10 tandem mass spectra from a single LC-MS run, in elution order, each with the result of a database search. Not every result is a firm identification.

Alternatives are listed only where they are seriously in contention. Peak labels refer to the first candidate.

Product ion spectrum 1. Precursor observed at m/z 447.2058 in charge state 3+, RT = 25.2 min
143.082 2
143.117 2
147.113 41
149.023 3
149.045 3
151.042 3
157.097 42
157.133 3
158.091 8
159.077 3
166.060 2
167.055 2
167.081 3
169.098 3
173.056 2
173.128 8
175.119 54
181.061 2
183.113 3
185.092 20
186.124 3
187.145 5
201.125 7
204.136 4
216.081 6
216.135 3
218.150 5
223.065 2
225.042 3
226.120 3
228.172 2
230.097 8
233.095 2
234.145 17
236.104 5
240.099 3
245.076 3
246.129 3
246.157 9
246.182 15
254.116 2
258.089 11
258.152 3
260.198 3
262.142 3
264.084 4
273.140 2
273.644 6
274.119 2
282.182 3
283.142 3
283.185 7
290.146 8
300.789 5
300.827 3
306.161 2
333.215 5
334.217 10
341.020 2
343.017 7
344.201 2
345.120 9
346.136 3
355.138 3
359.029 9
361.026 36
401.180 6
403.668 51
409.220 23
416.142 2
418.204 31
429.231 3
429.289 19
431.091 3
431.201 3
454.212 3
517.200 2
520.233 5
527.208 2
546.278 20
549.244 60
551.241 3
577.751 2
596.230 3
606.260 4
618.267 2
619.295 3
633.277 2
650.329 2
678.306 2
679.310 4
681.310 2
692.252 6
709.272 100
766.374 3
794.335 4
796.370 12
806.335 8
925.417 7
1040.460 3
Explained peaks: 175.119 = y1 +R, 246.157 = y2 +A, 409.220 = y3 +Y, 546.278 = y4 +H, 273.644 = y4++, 796.370 = y6 +SY, 925.417 = y7 +E, 520.233 = y8++ +N, 577.751 = y9++ +N(deam), 606.260 = y10++ +G, 186.124 = b2 +KG, 794.335 = b7, 158.091 = y1-NH3, 454.212 = y7-H2O++, 169.098 = b2-NH3, 283.142 = b3-H2O, 527.208 = b5-NH3
First choice: KGN(deam)NESYHYAR
Conf.: 0.85
Other candidates: KGNN(deam)ESYHYAR [0.15]
Mods: deamidation on N3
Calculated mass: 1338.5953 Da
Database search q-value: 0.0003
From protein: 1,4-alpha-glucan branching enzyme (Gbe1, A0A0G2JTB2)
Residues: 579-589
Organism: Rattus norvegicus

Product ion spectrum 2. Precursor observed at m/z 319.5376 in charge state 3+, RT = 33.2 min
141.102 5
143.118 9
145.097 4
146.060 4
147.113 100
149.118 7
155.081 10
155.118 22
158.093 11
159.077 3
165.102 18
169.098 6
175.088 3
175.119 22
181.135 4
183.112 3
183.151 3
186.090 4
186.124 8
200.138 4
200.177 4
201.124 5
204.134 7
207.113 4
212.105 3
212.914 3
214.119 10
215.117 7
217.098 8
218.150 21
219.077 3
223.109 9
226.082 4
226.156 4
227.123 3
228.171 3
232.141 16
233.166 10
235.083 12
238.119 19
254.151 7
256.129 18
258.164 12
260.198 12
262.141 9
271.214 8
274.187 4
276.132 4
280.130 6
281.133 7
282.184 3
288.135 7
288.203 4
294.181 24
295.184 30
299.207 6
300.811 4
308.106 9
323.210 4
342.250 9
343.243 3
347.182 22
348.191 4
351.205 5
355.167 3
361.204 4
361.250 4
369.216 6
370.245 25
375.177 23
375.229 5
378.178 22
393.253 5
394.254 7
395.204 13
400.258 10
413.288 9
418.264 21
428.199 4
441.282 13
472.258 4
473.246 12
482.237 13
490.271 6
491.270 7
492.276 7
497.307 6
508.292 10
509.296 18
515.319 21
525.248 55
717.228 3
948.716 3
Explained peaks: 147.113 = y1 +K, 260.198 = y2 +L, 418.264 = y4 +GT, 515.319 = y5 +P, 258.164 = y5++, 228.171 = b2 +KV, 299.207 = b3 +A, 370.245 = b4 +A, 441.282 = b5 +A, 400.258 = y4-H2O, 201.124 = y4-NH3++, 497.307 = y5-H2O, 282.184 = b3-NH3, 141.102 = b3-H2O++, 200.177 = a2, 271.214 = a3, 342.250 = a4, 413.288 = a5, 214.119 = int. AAA, 238.119 = int. PGT-H2O, 256.129 = int. PGT, 369.216 = int. PGTL
First choice: KVAAAPGTLK as its M+1 isotope
Conf.: 0.99
Mods: none
Calculated mass: 954.5862 Da
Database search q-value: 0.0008

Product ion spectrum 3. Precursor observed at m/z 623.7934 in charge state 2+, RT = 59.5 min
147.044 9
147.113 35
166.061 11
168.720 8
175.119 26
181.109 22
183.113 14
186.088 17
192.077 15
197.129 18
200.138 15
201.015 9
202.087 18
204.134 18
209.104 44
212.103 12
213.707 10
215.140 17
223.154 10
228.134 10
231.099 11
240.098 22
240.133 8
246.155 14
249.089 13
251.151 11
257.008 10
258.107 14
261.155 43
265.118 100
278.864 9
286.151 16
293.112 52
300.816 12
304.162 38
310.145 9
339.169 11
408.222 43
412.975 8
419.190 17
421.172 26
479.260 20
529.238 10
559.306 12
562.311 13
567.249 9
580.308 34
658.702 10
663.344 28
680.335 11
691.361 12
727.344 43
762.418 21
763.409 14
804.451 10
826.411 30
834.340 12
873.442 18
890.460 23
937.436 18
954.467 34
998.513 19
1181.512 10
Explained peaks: 147.113 = y1 +K, 204.134 = y2 +G, 261.155 = y3 +G, 408.222 = y4 +F, 479.260 = y5 +A, 240.133 = y5++, 580.308 = y6 +T, 727.344 = y7 +M(ox), 826.411 = y8 +V, 954.467 = y9 +Q, 293.112 = b2 +YE, 421.172 = b3 +Q, 663.344 = y7-CH4SO, 762.418 = y8-CH4SO, 937.436 = y9-NH3, 265.118 = a2, 200.138 = int. QV-CO, 228.134 = int. QV, 240.098 = int. EQ-H2O, 249.089 = int. M(ox)T, 258.107 = int. EQ
First choice: YEQVM(ox)TAFGGK
Conf.: 0.99
Mods: oxidation on M5
Calculated mass: 1245.5700 Da
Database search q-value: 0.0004
Termini: one end was not made by the enzyme

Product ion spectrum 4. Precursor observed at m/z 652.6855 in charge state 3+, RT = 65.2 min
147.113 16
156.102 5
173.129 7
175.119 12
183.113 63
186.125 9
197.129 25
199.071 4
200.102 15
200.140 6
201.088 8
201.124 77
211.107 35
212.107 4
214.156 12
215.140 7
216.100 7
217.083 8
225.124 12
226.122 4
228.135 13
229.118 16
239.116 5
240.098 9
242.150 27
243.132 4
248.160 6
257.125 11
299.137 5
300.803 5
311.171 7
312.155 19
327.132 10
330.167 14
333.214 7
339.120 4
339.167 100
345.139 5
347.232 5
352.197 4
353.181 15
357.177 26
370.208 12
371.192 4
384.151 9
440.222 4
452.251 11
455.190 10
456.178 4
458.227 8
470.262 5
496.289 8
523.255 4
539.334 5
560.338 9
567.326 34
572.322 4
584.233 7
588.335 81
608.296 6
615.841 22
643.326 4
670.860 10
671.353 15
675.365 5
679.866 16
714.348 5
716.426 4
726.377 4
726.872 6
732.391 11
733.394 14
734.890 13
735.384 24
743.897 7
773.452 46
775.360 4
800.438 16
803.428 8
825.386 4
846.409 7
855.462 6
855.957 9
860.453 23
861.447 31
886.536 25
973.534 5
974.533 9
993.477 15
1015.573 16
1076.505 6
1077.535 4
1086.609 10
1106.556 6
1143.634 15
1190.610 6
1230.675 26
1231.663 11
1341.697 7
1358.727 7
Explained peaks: 147.113 = y1 +K, 333.214 = y3 +SV, 773.452 = y8, 886.536 = y9 +L, 1015.573 = y10 +E, 1086.609 = y11 +A, 1143.634 = y12 +G, 572.322 = y12++, 1230.675 = y13 +S, 615.841 = y13++, 1358.727 = y14 +Q, 679.866 = y14++, 743.897 = y15++ +Q, 800.438 = y16++ +L, 229.118 = b2 +Q(deam)V, 357.177 = b3 +Q, 470.262 = b4 +L, 726.377 = b6 +QQ, 1341.697 = y14-NH3, 670.860 = y14-H2O++, 671.353 = y14-NH3++, 734.890 = y15-H2O++, 735.384 = y15-NH3++, 855.462 = y17-H2O++, 855.957 = y17-NH3++, 211.107 = b2-H2O, 339.167 = b3-H2O, 452.251 = b4-H2O, 201.124 = a2, 200.140 = int. AK, 201.088 = int. AE, 214.156 = int. QL-CO, 215.140 = int. EL-CO, 216.100 = int. QS, 225.124 = int. EL-H2O, 228.135 = int. VQ, 242.150 = int. QL, 243.132 = int. EL, 257.125 = int. QQ, 345.139 = int. SGAE, 370.208 = int. QLQ, 371.192 = int. GAEL
First choice: Q(deam)VQLQQSGAELAKPGSSVK
Conf.: 0.99
Mods: deamidation on Q1
Calculated mass: 1955.0324 Da
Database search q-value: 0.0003

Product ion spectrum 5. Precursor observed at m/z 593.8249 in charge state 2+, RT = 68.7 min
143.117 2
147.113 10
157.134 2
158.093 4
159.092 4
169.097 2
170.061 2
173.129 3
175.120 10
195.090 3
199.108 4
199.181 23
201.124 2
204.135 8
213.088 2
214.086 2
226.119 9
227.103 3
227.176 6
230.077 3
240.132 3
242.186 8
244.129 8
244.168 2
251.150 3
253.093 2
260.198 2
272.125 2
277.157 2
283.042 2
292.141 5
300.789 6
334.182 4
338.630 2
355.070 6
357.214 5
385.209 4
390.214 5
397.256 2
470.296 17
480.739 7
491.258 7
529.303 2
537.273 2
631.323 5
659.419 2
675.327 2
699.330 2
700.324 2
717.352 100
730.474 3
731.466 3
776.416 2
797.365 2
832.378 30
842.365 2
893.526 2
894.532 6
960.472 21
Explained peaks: 175.120 = y1 +R, 390.214 = y3 +SQ, 491.258 = y4 +T, 717.352 = y6 +PE, 832.378 = y7 +D, 960.472 = y8 +K, 480.739 = y8++, 537.273 = y9++ +L, 227.176 = b2 +LL, 470.296 = b4 +KD, 158.093 = y1-NH3, 699.330 = y6-H2O, 700.324 = y6-NH3, 199.181 = a2, 199.108 = int. PE-CO, 213.088 = int. DP, 227.103 = int. PE, 242.186 = int. LK, 244.129 = int. KD, 357.214 = int. LKD
First choice: LLKDPETSQR
Conf.: 0.99
Mods: none
Calculated mass: 1185.6354 Da
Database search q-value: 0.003
From protein: Serine hydroxymethyltransferase (Shmt2, A6HQW0)
Residues: 489-498
Organism: Rattus norvegicus
Termini: one end was not made by the enzyme

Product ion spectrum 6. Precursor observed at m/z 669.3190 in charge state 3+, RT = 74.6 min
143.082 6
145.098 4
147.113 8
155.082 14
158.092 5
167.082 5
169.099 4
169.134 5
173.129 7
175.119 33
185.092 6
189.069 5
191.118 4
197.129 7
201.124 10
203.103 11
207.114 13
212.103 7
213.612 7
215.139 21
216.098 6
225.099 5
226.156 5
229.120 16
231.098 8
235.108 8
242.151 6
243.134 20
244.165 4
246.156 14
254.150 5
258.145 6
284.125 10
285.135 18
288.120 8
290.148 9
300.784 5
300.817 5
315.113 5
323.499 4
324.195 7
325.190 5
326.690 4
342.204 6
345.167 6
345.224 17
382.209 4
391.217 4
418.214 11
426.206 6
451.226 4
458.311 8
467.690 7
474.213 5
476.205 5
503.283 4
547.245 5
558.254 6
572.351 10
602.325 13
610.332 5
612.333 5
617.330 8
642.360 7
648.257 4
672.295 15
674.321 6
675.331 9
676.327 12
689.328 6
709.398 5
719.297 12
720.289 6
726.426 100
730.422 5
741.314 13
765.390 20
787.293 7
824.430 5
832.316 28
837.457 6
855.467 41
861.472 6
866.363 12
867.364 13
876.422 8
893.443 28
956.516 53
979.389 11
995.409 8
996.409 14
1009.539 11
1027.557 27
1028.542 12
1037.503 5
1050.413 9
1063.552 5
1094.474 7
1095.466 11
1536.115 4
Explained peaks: 175.119 = y1 +R, 246.156 = y2 +A, 345.224 = y3 +V, 458.311 = y4 +L, 572.351 = y5 +N, 726.426 = y7 +GP, 855.467 = y8 +E, 956.516 = y9 +T, 1027.557 = y10 +A, 143.082 = b2 +AA, 558.254 = b5 +DK(cam)D, 672.295 = b6 +N, 832.316 = b7 +C(cam), 979.389 = b8 +F, 158.092 = y1-NH3, 326.690 = y6-NH3++, 709.398 = y7-NH3, 837.457 = y8-H2O, 1009.539 = y10-H2O, 284.125 = int. EGP, 288.120 = int. TEG, 325.190 = int. PNL, 382.209 = int. GPNL
First choice: AADK(cam)DNC(cam)FATEGPNLVAR
Conf.: 0.55
Other candidates: (cam)-AADKDNC(cam)FATEGPNLVAR [0.10]

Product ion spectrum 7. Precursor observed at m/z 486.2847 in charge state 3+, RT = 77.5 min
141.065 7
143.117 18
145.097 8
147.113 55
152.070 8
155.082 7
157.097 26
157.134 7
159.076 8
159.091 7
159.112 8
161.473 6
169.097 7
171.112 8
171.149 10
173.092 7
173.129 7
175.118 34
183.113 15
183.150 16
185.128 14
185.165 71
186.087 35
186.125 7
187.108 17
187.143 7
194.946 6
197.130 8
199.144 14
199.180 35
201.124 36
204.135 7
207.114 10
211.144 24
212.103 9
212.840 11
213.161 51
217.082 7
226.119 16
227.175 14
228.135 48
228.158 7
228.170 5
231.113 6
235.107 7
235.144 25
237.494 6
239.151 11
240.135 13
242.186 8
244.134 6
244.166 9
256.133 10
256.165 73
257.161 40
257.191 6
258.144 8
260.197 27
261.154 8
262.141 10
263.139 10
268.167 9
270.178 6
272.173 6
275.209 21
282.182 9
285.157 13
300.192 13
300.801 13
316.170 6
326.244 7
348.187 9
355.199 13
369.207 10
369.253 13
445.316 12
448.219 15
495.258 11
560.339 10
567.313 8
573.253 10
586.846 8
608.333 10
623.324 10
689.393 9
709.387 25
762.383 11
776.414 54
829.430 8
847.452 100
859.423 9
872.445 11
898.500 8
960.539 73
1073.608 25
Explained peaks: 147.113 = y1 +K, 275.209 = y2 +K, 445.316 = y4 +AV, 560.339 = y5 +D, 689.393 = y6 +E, 776.414 = y7 +S, 847.452 = y8 +A, 960.539 = y9 +I, 1073.608 = y10 +I, 586.846 = y11++ +V, 186.087 = b3 +GAG, 285.157 = b4 +V, 829.430 = y8-H2O, 257.161 = a4, 228.135 = int. AGV, 256.165 = int. GVV, 326.244 = int. VII, 369.253 = int. GVVI
First choice: GAGVVIIASEDAVKK
Conf.: 0.99
Mods: none
Calculated mass: 1455.8297 Da
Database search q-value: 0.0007
From protein: 3-ketoacyl-CoA thiolase, mitochondrial (Acaa2, P13437)
Residues: 256-270
Organism: Rattus norvegicus
Termini: one end was not made by the enzyme

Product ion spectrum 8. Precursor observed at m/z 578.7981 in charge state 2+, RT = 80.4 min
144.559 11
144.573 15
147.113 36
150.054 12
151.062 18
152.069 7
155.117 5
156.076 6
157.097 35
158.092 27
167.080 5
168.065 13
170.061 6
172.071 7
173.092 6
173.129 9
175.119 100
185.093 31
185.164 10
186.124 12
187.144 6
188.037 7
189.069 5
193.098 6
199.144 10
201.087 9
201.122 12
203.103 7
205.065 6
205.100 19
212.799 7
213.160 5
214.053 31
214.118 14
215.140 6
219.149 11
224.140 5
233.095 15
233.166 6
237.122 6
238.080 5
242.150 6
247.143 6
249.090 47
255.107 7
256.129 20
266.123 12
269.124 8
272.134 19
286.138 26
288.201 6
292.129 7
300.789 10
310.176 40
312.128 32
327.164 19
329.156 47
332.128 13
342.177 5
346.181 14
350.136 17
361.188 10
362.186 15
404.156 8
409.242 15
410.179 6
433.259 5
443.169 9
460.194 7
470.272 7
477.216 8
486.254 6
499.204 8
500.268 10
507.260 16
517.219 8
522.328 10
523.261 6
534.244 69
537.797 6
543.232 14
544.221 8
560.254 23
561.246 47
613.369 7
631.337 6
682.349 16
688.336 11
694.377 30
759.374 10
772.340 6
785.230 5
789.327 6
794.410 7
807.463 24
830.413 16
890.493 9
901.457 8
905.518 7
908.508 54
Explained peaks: 147.113 = y1 +K, 310.176 = y2 +Y, 409.242 = y3 +V, 522.328 = y4 +I, 694.377 = y6 +GD, 807.463 = y7 +L, 908.508 = y8 +T, 249.090 = b2 +TM(ox), 350.136 = b3 +T, 890.493 = y8-H2O, 185.093 = b2-CH4SO, 286.138 = b3-CH4SO, 332.128 = b3-H2O
First choice: TM(ox)TLGDIVYK
Conf.: 0.99
Mods: oxidation on M2
Calculated mass: 1155.5846 Da
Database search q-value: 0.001
From protein: Fatty acid-binding protein, liver (Fabp1, P02692)
Residues: 112-121
Organism: Rattus norvegicus
Termini: one end was not made by the enzyme

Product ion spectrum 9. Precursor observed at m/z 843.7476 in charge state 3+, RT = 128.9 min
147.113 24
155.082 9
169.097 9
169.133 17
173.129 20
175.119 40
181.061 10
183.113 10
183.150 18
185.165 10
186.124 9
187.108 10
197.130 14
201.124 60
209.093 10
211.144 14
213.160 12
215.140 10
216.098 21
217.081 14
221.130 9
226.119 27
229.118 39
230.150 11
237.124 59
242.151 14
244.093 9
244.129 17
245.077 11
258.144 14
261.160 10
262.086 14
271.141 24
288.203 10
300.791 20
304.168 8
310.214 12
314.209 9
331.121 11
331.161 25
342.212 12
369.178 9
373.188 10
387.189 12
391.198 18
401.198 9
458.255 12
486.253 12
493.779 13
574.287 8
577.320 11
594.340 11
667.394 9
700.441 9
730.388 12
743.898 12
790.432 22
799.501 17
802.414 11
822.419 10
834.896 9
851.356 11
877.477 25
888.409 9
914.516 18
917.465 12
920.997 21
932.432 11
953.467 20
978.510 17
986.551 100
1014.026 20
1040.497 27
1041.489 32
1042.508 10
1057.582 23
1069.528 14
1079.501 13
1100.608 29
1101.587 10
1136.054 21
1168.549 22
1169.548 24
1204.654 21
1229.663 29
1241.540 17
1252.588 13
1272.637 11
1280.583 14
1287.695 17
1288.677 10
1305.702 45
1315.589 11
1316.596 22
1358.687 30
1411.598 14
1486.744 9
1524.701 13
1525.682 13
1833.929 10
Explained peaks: 175.119 = y1 +R, 877.477 = y15++, 920.997 = y16++ +S, 978.510 = y17++ +D, 1014.026 = y18++ +A, 1136.054 = y20++ +DE, 1069.528 = y19-H2O++, 1168.549 = b22-H2O++
First choice: AGEDEADSPELPRDVVNVVFVDR as its M+1 isotope
Conf.: 0.85
Mods: none
Calculated mass: 2527.2191 Da
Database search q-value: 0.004
From protein: Ferredoxin-2, mitochondrial (Fdx2, A6JNN6)
Residues: 44-66
Organism: Rattus norvegicus

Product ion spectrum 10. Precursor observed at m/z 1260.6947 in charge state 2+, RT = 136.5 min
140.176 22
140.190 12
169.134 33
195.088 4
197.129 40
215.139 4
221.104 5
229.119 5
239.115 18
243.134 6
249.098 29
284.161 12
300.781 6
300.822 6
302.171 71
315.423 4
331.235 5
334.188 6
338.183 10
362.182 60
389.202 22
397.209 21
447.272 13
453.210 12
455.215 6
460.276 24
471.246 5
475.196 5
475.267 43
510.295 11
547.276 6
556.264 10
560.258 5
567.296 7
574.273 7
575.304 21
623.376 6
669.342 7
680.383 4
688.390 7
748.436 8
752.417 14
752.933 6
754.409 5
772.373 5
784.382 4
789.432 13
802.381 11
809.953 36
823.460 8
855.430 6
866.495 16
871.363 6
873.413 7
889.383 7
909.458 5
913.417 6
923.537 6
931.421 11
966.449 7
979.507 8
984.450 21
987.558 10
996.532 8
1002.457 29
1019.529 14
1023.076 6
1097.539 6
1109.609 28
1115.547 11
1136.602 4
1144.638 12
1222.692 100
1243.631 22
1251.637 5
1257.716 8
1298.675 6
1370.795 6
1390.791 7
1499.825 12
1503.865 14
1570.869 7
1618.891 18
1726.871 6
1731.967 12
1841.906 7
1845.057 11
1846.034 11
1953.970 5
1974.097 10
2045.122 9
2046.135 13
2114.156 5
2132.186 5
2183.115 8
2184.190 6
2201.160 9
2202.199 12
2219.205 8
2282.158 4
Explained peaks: 302.171 = y3 +PVS, 389.202 = y4 +S, 547.276 = y6 +AS, 1298.675 = y13, 2046.135 = y20, 249.098 = b2 +(pyro)-EH, 362.182 = b3 +I, 475.267 = b4 +L, 996.532 = b9, 1109.609 = b10 +L, 1222.692 = b11 +L, 1390.791 = b13 +PA, 1503.865 = b14 +L, 1618.891 = b15 +D, 809.953 = b15++, 1731.967 = b16 +L, 866.495 = b16++, 1845.057 = b17 +L, 1974.097 = b18 +E, 987.558 = b18++, 2045.122 = b19 +A, 1023.076 = b19++, 2132.186 = b20 +S, 2219.205 = b21 +S, 284.161 = y3-H2O, 2114.156 = b20-H2O, 221.104 = a2, 334.188 = a3, 447.272 = a4, 169.134 = int. PV-CO, 197.129 = int. PV, 215.139 = int. LE-CO, 229.119 = int. LD, 243.134 = int. LE, 338.183 = int. LSH, 397.209 = int. PALD, 471.246 = int. DLLE, 510.295 = int. PALDL, 623.376 = int. PALDLL
First choice: (pyro)-EHILPSLSHLLPALDLLEASSPVS
Conf.: 0.75

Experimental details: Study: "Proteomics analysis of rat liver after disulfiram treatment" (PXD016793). The origin of the sample is Rattus norvegicus. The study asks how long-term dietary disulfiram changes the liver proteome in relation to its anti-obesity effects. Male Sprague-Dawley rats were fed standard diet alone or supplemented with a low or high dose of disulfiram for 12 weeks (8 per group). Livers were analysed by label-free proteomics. Liver homogenized in sodium deoxycholate buffer, reduced/alkylated (TCEP, chloroacetamide), trypsin digested, SDB-RPS StageTip cleanup; nanoLC C18 120 min gradient, Q Exactive HF-X DDA top20 HCD positive mode; MaxQuant LFQ. Conditions of this sample: strain: Sprague-Dawley; material: liver; treatment: none (standard diet alone); dose: 0 mg/kg body weight; medium: standard diet; time: 12 weeks. Digestion enzyme: trypsin. How were the ions fragmented? By HCD.